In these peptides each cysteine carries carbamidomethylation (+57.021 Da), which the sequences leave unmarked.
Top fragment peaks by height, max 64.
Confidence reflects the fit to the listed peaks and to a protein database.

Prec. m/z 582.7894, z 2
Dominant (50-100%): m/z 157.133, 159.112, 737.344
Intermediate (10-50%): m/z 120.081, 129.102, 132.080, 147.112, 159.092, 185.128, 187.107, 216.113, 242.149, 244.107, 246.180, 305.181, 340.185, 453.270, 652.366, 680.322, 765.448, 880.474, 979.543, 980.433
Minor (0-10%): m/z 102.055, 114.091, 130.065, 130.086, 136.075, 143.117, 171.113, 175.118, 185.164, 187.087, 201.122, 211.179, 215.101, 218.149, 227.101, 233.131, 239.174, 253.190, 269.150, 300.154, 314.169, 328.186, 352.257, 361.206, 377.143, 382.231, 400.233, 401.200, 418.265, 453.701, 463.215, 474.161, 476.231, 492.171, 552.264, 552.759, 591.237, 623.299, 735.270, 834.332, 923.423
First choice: ALGWGGFDDVK
How sure: near certain
Lower-ranked matches: none found
Modifications: none; Error: +2.7 ppm; Bonds covered: 9 of 10; From protein: RRM domain-containing protein (AXG93_2265s1100, A0A176WEH1); Protein positions: 396-406; Protein's organism: Marchantia polymorpha; Measured neutral mass: 1163.564 Da; Order taken from the database: A1-L2
Peaks accounted for: 147.112 is y1; 246.180 is y2; 361.206 is y3; 476.231 is y4; 623.299 is y5; 680.322 is y6; 737.344 is y7; 923.423 is y8; 185.128 is b2; 242.149 is b3; 129.102 is y1-H2O; 130.086 is y1-NH3; 453.701 is y8-NH3++; 157.133 is a2; 143.117 is int. LG-CO; 171.113 is int. LG; 215.101 is int. DV; 216.113 is int. GW-CO; 244.107 is int. GW; 377.143 is int. GGFD; 120.081 is imm. F; 159.092 is imm. W
Apparently also in the isolation window: SVVDLAYLSAK, charge 2, m/z 583.33; its peaks: 187.107 is b2; 218.149 is y2; 305.181 is y3; 401.200 is b4; 418.265 is y4; 652.366 is y6; 765.448 is y7; 880.474 is y8; 979.543 is y9

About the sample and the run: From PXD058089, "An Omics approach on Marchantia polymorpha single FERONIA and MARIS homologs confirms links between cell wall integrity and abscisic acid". Material from Marchantia polymorpha was analysed. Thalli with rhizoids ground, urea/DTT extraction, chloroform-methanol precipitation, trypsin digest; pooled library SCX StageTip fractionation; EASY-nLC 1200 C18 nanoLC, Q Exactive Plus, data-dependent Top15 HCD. The sample: run type: fraction series; material: thallus with rhizoids; pooled conditions: Tak-1, Tak-2, Mpfer-1, Mpmri-1; extract: strong cation exchange fractionation; fraction: SCX fraction 7. The enzyme used for digestion was trypsin. Mass spectrometer Q Exactive Plus, fragmentation HCD.